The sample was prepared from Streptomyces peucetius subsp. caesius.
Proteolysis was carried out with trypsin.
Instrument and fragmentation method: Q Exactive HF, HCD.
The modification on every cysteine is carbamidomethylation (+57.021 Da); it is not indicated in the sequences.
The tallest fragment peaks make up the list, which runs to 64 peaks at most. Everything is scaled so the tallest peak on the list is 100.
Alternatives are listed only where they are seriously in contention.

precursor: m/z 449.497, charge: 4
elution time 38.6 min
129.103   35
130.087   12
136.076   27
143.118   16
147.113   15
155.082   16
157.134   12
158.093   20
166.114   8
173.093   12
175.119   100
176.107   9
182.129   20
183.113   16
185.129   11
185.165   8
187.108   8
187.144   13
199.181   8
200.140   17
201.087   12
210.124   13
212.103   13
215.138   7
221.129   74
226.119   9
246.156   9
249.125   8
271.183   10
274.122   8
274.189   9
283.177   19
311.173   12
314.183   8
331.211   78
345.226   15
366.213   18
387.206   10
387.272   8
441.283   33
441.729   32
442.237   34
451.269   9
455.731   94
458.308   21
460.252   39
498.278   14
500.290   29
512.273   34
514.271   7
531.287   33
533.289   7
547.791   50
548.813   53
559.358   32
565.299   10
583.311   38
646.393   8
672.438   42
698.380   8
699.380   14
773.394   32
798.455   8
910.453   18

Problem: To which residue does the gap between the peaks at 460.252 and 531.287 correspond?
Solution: Here the gap is 71.035, a match for alanine (A) with its residue mass of 71.037.

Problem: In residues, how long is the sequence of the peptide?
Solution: Peptide length = 17 residues.

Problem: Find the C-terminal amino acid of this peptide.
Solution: Arginine, i.e. R.

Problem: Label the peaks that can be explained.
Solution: [(175.119, "y1 +R"), (274.189, "y2 +V"), (331.211, "y3 +G"), (460.252, "y4 +E"), (531.287, "y5 +A"), (773.394, "b7"), (910.453, "b8 +H"), (455.731, "b8++"), (512.273, "b9++ +I"), (547.791, "b10++ +A"), (583.311, "b11++ +A"), (158.093, "y1-NH3"), (314.183, "y3-NH3"), (442.237, "y4-H2O"), (698.380, "y13-H2O++"), (157.134, "int(IA-CO)"), (173.093, "int(AE-CO)"), (185.129, "int(IA)"), (201.087, "int(AE)"), (136.076, "Imm-Y")]

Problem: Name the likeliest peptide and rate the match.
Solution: AGRPYVEHIAAVAEGVR (99%)

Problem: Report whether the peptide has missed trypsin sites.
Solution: None were missed.

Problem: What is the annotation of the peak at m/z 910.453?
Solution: The ion b8 accounts for m/z 910.453: the first 8 residues (AGRPYVEH), charge 1+.

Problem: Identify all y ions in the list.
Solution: y1, y2, y3, y4 and y5.

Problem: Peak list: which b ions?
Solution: b7, b8, b9, b10 and b11.